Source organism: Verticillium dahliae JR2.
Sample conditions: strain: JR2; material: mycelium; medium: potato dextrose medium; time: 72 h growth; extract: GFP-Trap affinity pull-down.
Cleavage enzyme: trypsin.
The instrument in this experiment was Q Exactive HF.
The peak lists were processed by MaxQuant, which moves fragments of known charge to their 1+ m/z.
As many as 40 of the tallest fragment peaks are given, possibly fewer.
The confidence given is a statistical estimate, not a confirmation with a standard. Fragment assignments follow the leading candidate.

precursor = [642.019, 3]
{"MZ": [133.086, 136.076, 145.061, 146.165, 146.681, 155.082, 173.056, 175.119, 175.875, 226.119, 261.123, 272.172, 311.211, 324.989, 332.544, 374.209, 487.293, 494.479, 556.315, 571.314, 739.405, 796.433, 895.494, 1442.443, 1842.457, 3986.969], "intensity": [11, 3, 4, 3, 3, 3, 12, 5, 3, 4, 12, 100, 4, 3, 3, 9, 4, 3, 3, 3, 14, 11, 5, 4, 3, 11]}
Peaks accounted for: 175.119 y1 +R, 272.172 y2 +P, 571.314 y5 +LAD, 739.405 y7 +PA, 796.433 y8 +G, 895.494 y9 +V, 173.056 b2 +DG, 145.061 a2, 155.082 internal-GP, 226.119 internal-GAP, 261.123 internal-PY, 374.209 internal-PYI, 487.293 internal-PYIL, 136.076 imm. Y
Candidate sequences: {"DGAPYILSLVVGPALADPR": "90%"}
Modifications: none
Elemental formula: C88H142N22O26
Backbone bonds with an ion: 7 of 18
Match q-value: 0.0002
From protein: Stress-response A/B barrel domain-containing protein (BJF96_g3860, A0A2J8EEQ1)
Residues: 128-146
Precursor neutral mass: 1923.035 Da
Residues the ladder does not order: D1-G2, A3-V10, P13-A14, L15-D17